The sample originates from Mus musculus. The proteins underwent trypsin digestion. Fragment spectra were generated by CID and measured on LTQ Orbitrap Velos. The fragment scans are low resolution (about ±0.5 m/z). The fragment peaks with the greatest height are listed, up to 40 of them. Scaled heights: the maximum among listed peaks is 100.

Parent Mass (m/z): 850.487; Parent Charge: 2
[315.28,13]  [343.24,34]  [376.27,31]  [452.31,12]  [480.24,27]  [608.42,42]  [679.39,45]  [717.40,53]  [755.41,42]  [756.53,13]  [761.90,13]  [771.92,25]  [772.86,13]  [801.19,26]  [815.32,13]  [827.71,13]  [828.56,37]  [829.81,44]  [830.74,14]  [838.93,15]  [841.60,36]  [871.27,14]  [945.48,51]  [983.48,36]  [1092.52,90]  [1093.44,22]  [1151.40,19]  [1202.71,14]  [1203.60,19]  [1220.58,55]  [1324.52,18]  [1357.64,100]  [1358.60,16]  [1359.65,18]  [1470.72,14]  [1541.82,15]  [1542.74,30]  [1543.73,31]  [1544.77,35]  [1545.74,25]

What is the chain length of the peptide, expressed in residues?
Length: 9 residues.

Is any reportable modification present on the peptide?
Modified: yes (a TMT 6/10/11-plex tag on the N-terminus, N-ethylmaleimide on C7 and a TMT 6/10/11-plex tag on K9).

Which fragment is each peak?
315.28 is a_1, 343.24 is b_1, 376.27 is y_1, 452.31 is a_2, 480.24 is b_2, 608.42 is b_3, 679.39 is y_8++, 717.40 is y_3, 755.41 is b_4, 756.53 is b_4 isotope, 841.60 is p-H2O++, 945.48 is y_5, 983.48 is b_6, 1092.52 is y_6, 1093.44 is y_6 isotope, 1203.60 is y_7-NH3, 1220.58 is y_7, 1324.52 is b_8, 1357.64 is y_8, 1358.60 is y_8 isotope

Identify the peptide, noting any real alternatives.
(tmt)-IHQFVEC(nem)LK(tmt)
Confidence: 99%
Also possible: none

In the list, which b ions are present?
b1, b2, b3, b4, b6 and b8.

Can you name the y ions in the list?
y1, y3, y5, y6, y7 and y8.

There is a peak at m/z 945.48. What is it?
Peak m/z 945.48 -> y_5: the last 5 residues (VECLK), charge 1+.